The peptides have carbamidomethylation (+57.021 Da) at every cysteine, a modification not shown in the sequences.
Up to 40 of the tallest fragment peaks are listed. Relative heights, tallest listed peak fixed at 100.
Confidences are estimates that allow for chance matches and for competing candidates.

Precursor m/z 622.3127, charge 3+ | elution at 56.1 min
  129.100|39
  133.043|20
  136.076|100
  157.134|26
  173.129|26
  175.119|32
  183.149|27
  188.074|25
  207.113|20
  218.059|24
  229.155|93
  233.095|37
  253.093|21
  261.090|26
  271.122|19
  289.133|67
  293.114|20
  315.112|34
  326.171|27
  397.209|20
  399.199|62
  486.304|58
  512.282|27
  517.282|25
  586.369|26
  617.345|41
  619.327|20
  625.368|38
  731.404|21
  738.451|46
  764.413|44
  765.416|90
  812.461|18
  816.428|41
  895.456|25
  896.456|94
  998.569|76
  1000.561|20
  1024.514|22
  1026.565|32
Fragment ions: 399.199 is y3+; 512.282 is y4+; 625.368 is y5+; 738.451 is y6+; 998.569 is y8+; 261.090 is b2+; 233.095 is a2+; 136.076 is immonium Y
ID: METVYENPYILIHDK
Match probability: 90%
Precursor error: +4.6 ppm
Bond coverage: 6 of 14
Likely interfering peptide: MSQMFMPTLR (2+), giving 175.119 is y1+; 486.304 is y4+; 617.345 is y5+; 764.413 is y6+; 895.456 is y7+

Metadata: Sample details: organism: Treponema phagedenis; material: cell pellet. Enzyme used for proteolysis: trypsin. The data come from Q Exactive.